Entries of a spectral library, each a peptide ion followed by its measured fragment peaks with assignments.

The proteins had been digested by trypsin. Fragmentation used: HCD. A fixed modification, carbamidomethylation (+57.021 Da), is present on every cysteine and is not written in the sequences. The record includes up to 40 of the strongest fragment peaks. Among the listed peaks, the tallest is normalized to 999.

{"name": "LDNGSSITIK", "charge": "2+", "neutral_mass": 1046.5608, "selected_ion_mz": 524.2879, "peakList": {"110.071": 132,"120.081": 124,"129.102": [154, "y1-H2O"],"130.086": [112, "y1-NH3"],"147.113": [320, "y1"],"155.118": 117,"166.061": 85,"178.317": 222,"183.113": 320,"200.139": 681,"201.123": [589, "a2"],"218.150": 197,"228.134": 136,"229.118": [555, "b2"],"237.134": 270,"260.197": [94, "y2"],"331.234": 114,"361.244": [265, "y3"],"470.145": 233,"516.314": 280,"561.360": [212, "y5"],"569.213": 204,"576.298": 184,"617.361": 178,"621.798": 138,"648.392": [180, "y6"],"656.372": 173,"674.382": 589,"705.413": [524, "y7"],"716.295": 120,"762.287": 84,"796.340": 407,"802.431": [144, "y8-NH3"],"819.456": [999, "y8"],"863.362": 134,"899.446": 88,"917.456": [287, "y9-NH3"],"934.483": [859, "y9"],"945.449": 123,"973.520": 131}}
Certainty: firm